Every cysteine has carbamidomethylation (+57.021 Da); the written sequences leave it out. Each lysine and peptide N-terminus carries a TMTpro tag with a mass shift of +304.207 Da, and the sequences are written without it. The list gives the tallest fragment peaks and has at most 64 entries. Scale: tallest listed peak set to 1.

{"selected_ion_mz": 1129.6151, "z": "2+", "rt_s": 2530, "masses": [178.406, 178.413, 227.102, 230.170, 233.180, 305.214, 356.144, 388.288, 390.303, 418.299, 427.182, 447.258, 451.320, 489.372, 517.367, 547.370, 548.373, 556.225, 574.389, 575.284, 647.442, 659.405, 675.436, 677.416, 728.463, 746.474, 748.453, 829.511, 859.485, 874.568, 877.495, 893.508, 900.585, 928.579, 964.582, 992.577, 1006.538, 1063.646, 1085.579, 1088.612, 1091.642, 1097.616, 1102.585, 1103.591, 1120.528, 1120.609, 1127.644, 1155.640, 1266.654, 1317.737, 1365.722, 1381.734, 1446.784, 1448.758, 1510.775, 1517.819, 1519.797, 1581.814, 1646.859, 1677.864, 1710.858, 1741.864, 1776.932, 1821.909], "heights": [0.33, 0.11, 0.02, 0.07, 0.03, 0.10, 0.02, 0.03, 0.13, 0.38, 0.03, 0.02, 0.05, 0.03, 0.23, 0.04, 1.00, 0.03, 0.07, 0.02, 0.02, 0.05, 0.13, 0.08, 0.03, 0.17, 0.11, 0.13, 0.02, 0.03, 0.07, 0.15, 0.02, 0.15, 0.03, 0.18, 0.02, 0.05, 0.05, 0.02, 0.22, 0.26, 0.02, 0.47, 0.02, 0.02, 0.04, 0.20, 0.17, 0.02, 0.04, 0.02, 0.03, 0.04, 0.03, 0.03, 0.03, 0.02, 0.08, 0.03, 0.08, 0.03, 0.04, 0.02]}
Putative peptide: IVGTAM(+15.99)VYPEEAEPK [almost certain, 99%]
Calculated mass: 2257.2161 Da
Precursor error: -0.2 ppm
Intensity explained: 87%
Organism: Homo sapiens
Observed mass: 2257.216 Da
Specificity: one end was not made by the enzyme
Order not fixed by the main ion series: none
Peak annotations:
548.373	y2
1103.591	y7
418.299	b1
1097.616	precursor-CH4SO²⁺
517.367	b2
1091.642	b8-CH4SO
1155.640	b8
992.577	b7
1266.654	y8
746.474	b5
893.508	b6
928.579	b7-CH4SO
829.511	b6-CH4SO
390.303	a1
675.436	b4
748.453	y4
305.214	tag ion
677.416	y3
1646.859	b13-CH4SO
1710.858	b13
574.389	b3
877.495	y5
659.405	y3-H2O
451.320	y1
1085.579	y7-H2O
1448.758	y10-CH4SO
1127.644	a8
1365.722	y9
1776.932	y14-CH4SO
964.582	a7
1677.864	y13-CH4SO
556.225	internal-PEEAE
489.372	a2
1519.797	y11-CH4SO
728.463	b5-H2O
427.182	internal-PEEA
1517.819	b12-CH4SO
1741.864	y13
1510.775	b11
1446.784	b11-CH4SO
1581.814	b12
356.144	internal-PEE
647.442	a4
859.485	y5-H2O
1120.609	precursor-H2O²⁺
1006.538	y6
1317.737	b10-CH4SO
1381.734	b10
227.102	internal-PE

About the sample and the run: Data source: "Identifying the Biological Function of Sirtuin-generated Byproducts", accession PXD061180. The sample was obtained from Homo sapiens. Recorded for this sample: strain: HCT116; material: cell lysate; extract: soluble fraction after 48-58 °C heat gradient; multiplexed treatments: water control, O-acetyl-ADP-ribose, ADP-ribose, nicotinamide, NAD, AMP (1 mM each). The protein sample was treated with trypsin for digestion. The instrument in this experiment was Orbitrap Fusion Lumos; ions were fragmented by HCD.